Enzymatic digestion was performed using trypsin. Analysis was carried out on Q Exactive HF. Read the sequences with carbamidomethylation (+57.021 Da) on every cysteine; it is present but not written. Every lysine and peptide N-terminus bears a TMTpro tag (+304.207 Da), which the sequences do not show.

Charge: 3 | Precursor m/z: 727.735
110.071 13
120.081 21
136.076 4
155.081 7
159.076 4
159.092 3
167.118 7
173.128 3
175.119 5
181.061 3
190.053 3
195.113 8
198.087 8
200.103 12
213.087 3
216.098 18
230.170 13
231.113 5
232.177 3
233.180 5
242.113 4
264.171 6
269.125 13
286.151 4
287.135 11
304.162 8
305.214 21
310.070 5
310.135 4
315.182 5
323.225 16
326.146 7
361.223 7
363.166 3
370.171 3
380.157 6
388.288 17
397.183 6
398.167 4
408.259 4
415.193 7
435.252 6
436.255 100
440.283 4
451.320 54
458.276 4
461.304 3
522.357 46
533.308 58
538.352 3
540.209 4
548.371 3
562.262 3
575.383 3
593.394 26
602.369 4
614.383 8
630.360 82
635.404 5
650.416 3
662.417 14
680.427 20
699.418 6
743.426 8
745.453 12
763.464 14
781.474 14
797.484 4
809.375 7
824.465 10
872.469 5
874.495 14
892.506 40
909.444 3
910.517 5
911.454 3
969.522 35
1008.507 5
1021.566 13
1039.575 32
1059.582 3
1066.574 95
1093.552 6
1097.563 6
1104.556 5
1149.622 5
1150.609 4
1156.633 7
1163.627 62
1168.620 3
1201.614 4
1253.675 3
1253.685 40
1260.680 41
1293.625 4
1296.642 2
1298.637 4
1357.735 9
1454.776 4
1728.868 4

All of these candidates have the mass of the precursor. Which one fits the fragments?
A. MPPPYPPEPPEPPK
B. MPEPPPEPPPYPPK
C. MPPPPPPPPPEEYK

C

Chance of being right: 99%
Identified fragments:
- b1, 436.255
- y6, 1066.574
- b3, 630.360
- y7, 1163.627
- b2, 533.308
- y1, 451.320
- y8, 1260.680
- y5, 969.522
- whole tag, 305.214
- b5, 824.465
- y9, 1357.735
- y3, 743.426
- PP internal, 195.113
- y2, 614.383
- PP-CO internal, 167.118
- y4, 872.469
- a3, 602.369
- y10, 1454.776
- a1, 408.259
- Y immonium, 136.076